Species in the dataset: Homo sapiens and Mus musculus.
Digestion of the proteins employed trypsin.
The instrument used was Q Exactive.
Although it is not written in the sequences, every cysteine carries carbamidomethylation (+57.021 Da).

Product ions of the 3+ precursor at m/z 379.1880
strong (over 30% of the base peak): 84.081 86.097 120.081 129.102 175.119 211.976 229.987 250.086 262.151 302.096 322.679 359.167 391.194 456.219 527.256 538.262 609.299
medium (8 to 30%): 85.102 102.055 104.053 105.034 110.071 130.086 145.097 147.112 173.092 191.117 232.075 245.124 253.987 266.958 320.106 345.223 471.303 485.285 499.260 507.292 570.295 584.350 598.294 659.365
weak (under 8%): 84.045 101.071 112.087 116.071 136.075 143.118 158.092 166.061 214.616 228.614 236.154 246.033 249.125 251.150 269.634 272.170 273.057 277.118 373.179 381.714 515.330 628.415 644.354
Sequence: RSDPAAFESR, 99%
Mods: none
Mass error: +0.3 ppm
Backbone bonds with an ion: 7 of 9
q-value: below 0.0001
Observed mass: 1134.542 Da
Peak assignments:
m/z 84.045: E-18 immonium
m/z 102.055: E immonium
m/z 112.087: R-17 immonium
m/z 120.081: F immonium
m/z 158.092: y1-17
m/z 175.119: y1
m/z 228.614: b4(2+)
m/z 245.124: y2-17
m/z 262.151: y2
m/z 269.634: y4(2+)
m/z 359.167: b3
m/z 391.194: y3
m/z 456.219: b4
m/z 499.260: a5
m/z 527.256: b5
m/z 538.262: y4
m/z 570.295: a6
m/z 598.294: b6
m/z 609.299: y5